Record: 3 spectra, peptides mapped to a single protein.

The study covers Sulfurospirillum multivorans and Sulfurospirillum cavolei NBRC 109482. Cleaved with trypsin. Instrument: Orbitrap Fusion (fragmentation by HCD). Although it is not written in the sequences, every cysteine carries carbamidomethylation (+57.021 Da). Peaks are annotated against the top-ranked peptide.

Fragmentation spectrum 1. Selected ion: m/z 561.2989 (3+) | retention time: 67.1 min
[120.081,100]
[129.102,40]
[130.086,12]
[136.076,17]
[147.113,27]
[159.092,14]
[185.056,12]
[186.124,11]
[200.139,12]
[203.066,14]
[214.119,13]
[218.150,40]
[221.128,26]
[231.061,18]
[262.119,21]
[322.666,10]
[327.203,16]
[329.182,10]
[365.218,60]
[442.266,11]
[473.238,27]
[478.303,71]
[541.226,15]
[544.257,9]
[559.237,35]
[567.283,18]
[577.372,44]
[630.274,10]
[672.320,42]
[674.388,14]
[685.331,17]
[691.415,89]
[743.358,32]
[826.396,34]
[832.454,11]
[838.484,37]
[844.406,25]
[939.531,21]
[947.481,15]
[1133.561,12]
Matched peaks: y1 +K (147.11), y2 +A (218.15), y3 +F (365.22), y4 +L (478.30), y5 +V (577.37), y6 +N (691.42), y7 +F (838.48), y8 +T (939.53), b2 +DD (231.06), b5 +AKE (559.24), b6 +I (672.32), b7 +A (743.36), b8 +T (844.41), y1-H2O (129.10), y1-NH3 (130.09), y2-H2O (200.14), y6-NH3 (674.39), b5-H2O (541.23), b8-H2O (826.40), b10-H2O²⁺ (544.26), a2 (203.07), internal NV-CO (186.12), internal NV (214.12), internal FN (262.12), internal NVL (327.20), internal AKE (329.18), internal AKEI (442.27), imm. F (120.08)
Top hit: DDAKEIATFNVLFAK
Confidence: 99%
Probably co-isolated: EHGTFLLNSIWDADETIKR, 4+, precursor 562.04. Ions: b6 (685.33), y7 (832.45), y8 (947.48), y9 (1133.56)

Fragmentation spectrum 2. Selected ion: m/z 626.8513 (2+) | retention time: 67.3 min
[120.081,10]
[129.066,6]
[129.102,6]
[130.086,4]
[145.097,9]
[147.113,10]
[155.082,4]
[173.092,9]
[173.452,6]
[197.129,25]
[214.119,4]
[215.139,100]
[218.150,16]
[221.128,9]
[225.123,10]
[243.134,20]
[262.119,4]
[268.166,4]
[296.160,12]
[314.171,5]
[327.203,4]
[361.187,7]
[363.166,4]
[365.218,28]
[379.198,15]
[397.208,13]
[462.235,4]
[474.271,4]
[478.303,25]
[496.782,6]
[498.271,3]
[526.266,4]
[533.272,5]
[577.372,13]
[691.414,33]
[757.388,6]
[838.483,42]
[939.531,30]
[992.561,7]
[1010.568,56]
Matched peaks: y1 +K (147.11), y2 +A (218.15), y3 +F (365.22), y4 +L (478.30), y5 +V (577.37), y6 +N (691.41), y7 +F (838.48), y8 +T (939.53), y9 +A (1010.57), b2 +EI (243.13), b3 +A (314.17), y1-H2O (129.10), y1-NH3 (130.09), y9-H2O (992.56), y9-H2O²⁺ (496.78), b2-H2O (225.12), b3-H2O (296.16), b4-H2O (397.21), b7-H2O (757.39), a2 (215.14), internal AT-CO (145.10), internal AT-H2O (155.08), internal AT (173.09), internal NV (214.12), internal FN (262.12), internal NVL (327.20), internal FNV (361.19), internal TFN (363.17), internal TFNV (462.24), internal FNVL (474.27), imm. F (120.08)
Top hit: EIATFNVLFAK
Confidence: 99%

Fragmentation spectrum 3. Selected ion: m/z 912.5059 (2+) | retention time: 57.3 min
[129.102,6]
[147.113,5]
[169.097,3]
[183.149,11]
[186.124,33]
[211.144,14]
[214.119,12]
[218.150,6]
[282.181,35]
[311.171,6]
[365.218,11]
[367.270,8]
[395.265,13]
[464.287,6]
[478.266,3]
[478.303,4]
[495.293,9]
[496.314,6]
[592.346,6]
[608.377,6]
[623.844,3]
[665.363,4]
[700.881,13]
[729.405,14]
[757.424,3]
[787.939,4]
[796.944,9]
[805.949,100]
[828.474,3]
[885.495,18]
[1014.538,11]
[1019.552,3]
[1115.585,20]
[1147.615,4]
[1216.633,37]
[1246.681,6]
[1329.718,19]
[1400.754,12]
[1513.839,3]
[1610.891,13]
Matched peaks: y1 +K (147.11), y2 +A (218.15), y3 +F (365.22), y4 +V (464.29), y5 +Q (592.35), y6 +H (729.41), y7 +V (828.47), y8 +G (885.50), y9 +E (1014.54), y10 +T (1115.59), y11 +T (1216.63), y12 +L (1329.72), y12²⁺ (665.36), y13 +A (1400.75), y13²⁺ (700.88), y14 +L (1513.84), y14²⁺ (757.42), y15 +P (1610.89), y15²⁺ (805.95), b2 +NV (214.12), b3 +P (311.17), b5 +LA (495.29), b6 +L (608.38), y1-H2O (129.10), y15-H2O²⁺ (796.94), b5-NH3 (478.27), a2 (186.12), internal PL-CO (183.15), internal PL (211.14), internal PLA (282.18), internal PLAL (395.27), internal PLALT (496.31)
Top hit: NVPLALTTEGVHQVFAK
Confidence: 99%

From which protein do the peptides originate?
Acetyltransferase (SMUL_2326, A0AA86ANL0, Sulfurospirillum multivorans).

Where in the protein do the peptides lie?
DDAKEIATFNVLFAK (13-27), EIATFNVLFAK (17-27), NVPLALTTEGVHQVFAK (33-49).

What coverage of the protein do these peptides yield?
Coverage: 32 of 152 residues, 21%.